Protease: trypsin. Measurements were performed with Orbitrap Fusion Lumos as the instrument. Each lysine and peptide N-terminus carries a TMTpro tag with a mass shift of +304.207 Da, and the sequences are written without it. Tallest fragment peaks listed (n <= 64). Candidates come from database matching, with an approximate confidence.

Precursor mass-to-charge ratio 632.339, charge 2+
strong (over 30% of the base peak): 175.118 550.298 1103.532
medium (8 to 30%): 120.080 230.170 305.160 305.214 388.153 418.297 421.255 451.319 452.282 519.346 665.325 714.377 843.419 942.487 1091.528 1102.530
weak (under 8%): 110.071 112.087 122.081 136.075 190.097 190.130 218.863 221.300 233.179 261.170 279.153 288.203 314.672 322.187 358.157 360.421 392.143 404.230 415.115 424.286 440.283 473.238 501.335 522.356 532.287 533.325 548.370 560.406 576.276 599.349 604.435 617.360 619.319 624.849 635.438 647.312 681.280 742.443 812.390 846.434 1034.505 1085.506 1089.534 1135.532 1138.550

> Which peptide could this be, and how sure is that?
FFN[Deamidated]EVFR
Posterior probability: 99%

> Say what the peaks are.
550.30 is y4; 175.12 is y1; 714.38 is b3; 843.42 is b4; 665.33 is y5; 421.26 is y3; 452.28 is b1; 942.49 is b5; 120.08 is imm F; 305.16 is y2-NH3; 305.21 is tag ion; 599.35 is b2; 812.39 is y6; 322.19 is y2; 532.29 is y4-H2O; 647.31 is y5-H2O; 404.23 is y3-NH3; 424.29 is a1; 392.14 is int FN[Deamidated]E; 112.09 is imm R-NH3